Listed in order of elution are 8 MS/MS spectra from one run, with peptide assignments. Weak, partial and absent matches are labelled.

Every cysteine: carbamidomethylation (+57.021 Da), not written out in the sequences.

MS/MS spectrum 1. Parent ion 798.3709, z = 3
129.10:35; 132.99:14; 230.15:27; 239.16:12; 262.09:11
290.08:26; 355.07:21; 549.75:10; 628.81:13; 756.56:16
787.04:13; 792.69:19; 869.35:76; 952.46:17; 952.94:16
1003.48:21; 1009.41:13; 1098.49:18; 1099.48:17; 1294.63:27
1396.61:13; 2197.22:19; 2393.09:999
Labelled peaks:
  2393.09 precursor
  869.35 y7
  1294.63 y11
  290.08 b2
  792.69 precursor-17(3+)
  1098.49 y9
  1099.48 b10
  952.46 y17(2+)
  262.09 a2
  549.75 y9(2+)
Candidate: CEVTHQGLSSPVTKSFNRGEC
Probability correct: 0.90
Elemental formula: C98H157N31O35S2
Calculated monoisotopic mass: 2392.0900 Da
Share of listed intensity explained: 84%

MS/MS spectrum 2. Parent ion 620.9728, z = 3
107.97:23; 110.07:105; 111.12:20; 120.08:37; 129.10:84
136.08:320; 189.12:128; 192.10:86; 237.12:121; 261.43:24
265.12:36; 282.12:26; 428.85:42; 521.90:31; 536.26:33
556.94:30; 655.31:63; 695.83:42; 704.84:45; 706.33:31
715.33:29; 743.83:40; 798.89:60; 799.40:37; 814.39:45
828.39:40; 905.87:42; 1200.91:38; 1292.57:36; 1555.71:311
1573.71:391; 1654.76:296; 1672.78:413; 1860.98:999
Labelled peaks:
  1672.78 b15
  1573.71 b14
  136.08 imm(Y)
  1555.71 b14-18
  1654.76 b15-18
  189.12 y2
  237.12 a2
  110.07 imm(H)
  798.89 y15(2+)
  743.83 b13(2+)
  828.39 b15-17(2+)
  265.12 b2
  1292.57 b11
  706.33 b12-18(2+)
  715.33 b12(2+)
  282.12 internal-HGS
Candidate: YTGERCQAVQVHGSVLG
Probability correct: 0.90
Elemental formula: C78H125N25O26S
Calculated monoisotopic mass: 1859.8948 Da
Share of listed intensity explained: 58%

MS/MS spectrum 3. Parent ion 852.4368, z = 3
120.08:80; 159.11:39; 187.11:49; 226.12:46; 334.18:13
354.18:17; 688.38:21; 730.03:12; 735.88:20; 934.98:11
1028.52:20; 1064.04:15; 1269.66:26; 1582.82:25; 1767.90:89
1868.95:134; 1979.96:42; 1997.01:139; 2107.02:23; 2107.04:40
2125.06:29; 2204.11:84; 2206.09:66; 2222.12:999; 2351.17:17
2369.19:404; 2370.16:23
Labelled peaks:
  2222.12 y21
  2369.19 y22
  1997.01 y19
  1868.95 y18
  1767.90 y17
  2204.11 y21-18
  120.08 imm(F)
  2206.09 b21-17
  187.11 b2
  226.12 internal-PQ
  1979.96 y19-17
  2107.04 y20-18
  159.11 a2
  2125.06 y20
  1269.66 y12
  1582.82 y15
  688.38 y7
  1028.52 y10
  354.18 internal-PQQ
  2351.17 y22-18
  334.18 b3
  934.98 y18(2+)
Candidate: SVFPQQTGQLAELQPQDRAGARAS
Probability correct: 0.90
Elemental formula: C108H175N35O37
Calculated monoisotopic mass: 2554.2888 Da
Share of listed intensity explained: 96%

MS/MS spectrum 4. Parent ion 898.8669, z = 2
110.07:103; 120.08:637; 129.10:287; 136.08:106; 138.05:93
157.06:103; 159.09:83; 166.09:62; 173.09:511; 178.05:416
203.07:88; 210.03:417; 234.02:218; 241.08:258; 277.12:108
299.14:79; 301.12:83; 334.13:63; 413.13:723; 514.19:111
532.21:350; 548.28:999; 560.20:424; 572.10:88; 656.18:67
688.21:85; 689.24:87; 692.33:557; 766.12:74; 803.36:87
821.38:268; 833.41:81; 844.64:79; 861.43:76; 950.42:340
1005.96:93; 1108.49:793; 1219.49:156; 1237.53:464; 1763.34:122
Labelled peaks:
  548.28 y4
  1108.49 y10
  413.13 b4
  120.08 imm(F)
  692.33 y6
  1237.53 y11
  560.20 b5
  950.42 y8
  821.38 y7
  241.08 b2
  277.12 y2-18
  689.24 b6
  803.36 y7-18
  166.09 y1
Candidate: [-17.0265]-QEDGFEGTEEGSPREF
Probability correct: 0.99
Elemental formula: C76H105N19O32
Calculated monoisotopic mass: 1795.7173 Da
Share of listed intensity explained: 59%

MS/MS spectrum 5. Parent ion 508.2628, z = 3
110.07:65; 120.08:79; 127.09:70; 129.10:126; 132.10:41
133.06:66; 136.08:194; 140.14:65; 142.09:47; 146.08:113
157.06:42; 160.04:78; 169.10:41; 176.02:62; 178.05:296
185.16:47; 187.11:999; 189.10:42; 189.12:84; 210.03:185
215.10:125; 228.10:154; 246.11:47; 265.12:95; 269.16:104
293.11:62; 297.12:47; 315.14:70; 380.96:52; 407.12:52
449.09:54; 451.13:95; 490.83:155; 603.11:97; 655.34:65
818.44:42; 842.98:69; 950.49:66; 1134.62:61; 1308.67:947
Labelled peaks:
  187.11 a2
  1308.67 y12
  228.10 internal-SSA-18
  215.10 b2
  120.08 imm(F)
  133.06 y1
  950.49 y8
  1134.62 y10
  246.11 internal-SSA
  818.44 y7-17
Candidate: DVSSALDKLKEFGN
Probability correct: 0.90
Elemental formula: C66H107N17O24
Calculated monoisotopic mass: 1521.7675 Da
Share of listed intensity explained: 50%

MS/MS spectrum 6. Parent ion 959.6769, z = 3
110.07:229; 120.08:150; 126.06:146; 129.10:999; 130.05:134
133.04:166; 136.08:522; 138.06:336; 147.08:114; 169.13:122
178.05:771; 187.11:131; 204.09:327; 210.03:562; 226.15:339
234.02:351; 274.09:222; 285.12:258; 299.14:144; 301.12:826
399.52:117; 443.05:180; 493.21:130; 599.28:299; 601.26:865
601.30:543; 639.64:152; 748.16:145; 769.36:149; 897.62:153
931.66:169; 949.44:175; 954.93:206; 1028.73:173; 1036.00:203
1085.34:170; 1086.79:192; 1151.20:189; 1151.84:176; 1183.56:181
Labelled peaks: no ion series assigned
Candidate: unknown

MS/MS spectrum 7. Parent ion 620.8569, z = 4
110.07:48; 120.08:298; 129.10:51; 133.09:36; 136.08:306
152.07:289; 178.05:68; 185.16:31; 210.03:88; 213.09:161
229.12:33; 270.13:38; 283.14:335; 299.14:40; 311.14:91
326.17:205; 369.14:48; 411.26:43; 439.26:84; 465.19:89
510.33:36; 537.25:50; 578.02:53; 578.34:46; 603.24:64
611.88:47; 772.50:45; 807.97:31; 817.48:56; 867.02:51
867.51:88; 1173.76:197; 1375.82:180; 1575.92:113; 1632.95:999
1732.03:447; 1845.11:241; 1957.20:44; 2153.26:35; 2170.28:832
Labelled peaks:
  1632.95 y15
  2170.28 y20
  1732.03 y16
  283.14 a2
  136.08 imm(Y)
  120.08 imm(F)
  1845.11 y17
  326.17 internal-PDL
  1173.76 y10
  1375.82 y12
  213.09 internal-PD
  1575.92 y14
  311.14 b2
  439.26 internal-PDLL
  578.02 y16(3+)
  110.07 imm(H)
  2153.26 y20-17
  229.12 internal-DL
  807.97 y15-18(2+)
Candidate: FYPDLLVGSLSDHIVLLRARPV
Probability correct: 0.90
Elemental formula: C116H186N30O30
Calculated monoisotopic mass: 2479.3951 Da
Share of listed intensity explained: 78%

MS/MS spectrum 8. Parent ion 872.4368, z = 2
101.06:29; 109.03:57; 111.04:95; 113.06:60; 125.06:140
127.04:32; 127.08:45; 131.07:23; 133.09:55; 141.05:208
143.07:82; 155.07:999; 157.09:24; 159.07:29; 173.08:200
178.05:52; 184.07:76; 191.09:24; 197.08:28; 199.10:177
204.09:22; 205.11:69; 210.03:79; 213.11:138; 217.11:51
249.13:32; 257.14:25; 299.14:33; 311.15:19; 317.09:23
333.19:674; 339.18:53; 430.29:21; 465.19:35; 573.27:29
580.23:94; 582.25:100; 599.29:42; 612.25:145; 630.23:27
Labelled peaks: no ion series assigned
Candidate: none found

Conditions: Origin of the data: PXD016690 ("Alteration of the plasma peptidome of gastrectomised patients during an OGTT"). Biological source: Homo sapiens. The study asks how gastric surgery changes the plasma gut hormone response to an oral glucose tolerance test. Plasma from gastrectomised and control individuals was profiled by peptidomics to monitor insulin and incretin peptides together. Undigested sample; no protease applied. The instrument in this experiment was Q Exactive.